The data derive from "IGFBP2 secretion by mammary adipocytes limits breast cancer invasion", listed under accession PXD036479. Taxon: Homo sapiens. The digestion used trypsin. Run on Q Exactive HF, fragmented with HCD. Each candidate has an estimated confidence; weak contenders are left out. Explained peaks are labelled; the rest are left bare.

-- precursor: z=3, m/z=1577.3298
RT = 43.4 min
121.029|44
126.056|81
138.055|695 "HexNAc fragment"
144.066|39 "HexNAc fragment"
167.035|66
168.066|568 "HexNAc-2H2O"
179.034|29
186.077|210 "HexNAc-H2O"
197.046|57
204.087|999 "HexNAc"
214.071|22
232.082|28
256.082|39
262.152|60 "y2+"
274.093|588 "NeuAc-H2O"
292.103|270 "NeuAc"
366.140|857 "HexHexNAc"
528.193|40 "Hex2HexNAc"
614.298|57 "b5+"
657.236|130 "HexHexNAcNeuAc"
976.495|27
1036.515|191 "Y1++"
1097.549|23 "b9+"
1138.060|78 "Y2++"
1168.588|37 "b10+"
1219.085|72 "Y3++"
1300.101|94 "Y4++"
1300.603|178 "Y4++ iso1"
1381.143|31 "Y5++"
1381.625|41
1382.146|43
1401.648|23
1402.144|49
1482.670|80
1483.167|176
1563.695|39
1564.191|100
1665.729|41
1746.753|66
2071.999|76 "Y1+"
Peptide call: KLC(cam)PDC(cam)PLLAPLNDSR carrying about 2861 Da of N-glycan of unsettled composition
Match probability: 90%